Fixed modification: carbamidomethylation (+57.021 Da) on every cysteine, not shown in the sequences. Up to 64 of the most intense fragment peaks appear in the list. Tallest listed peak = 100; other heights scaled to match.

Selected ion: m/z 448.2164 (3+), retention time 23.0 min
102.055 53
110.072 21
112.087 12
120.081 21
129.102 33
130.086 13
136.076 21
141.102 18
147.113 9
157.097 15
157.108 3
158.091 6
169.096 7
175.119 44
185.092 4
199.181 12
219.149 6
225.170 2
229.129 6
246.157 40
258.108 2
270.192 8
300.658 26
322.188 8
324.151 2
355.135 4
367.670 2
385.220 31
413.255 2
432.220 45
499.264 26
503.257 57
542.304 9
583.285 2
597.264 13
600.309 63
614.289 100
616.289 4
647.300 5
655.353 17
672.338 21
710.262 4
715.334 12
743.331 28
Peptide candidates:
1. RIDNDEPAGEAR: firm
Elemental formula: C53H87N19O22
Monoisotopic mass: 1341.6273 Da
Mass error: +0.0 ppm
Explained intensity: 72%
Backbone bonds with an ion: 9 of 11
Precursor neutral mass: 1341.627 Da
Order not shown by the fragments: R1-I2, G9-E10
Interpreted peaks: 102.06 -> imm(E) | 112.09 -> imm(R-NH3) | 141.10 -> internal-PA-CO | 157.11 -> y1-H2O | 158.09 -> y1-NH3 | 169.10 -> internal-PA | 175.12 -> y1 | 229.13 -> y2-NH3 | 246.16 -> y2 | 258.11 -> internal-AGE | 270.19 -> b2 | 300.66 -> y6++ | 385.22 -> b3 | 432.22 -> y4 | 499.26 -> b4 | 503.26 -> y5 | 583.29 -> y6-NH3 | 597.26 -> b5-NH3 | 600.31 -> y6 | 614.29 -> b5 | 715.33 -> a6 | 743.33 -> b6

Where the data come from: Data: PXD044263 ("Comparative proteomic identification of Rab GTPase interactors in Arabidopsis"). The specimen is from Arabidopsis thaliana. Conditions of this sample: strain: Col-0; material: roots; treatment: naphthyl acetic acid; dose: 5 µM; time: 3 days after treatment (17 days growth); medium: 0.3x Murashige and Skoog, 1% sucrose, liquid; extract: anti-GFP co-immunoprecipitation of crosslinked microsomes. Cleaved with trypsin. Tandem mass spectra were obtained on Q Exactive.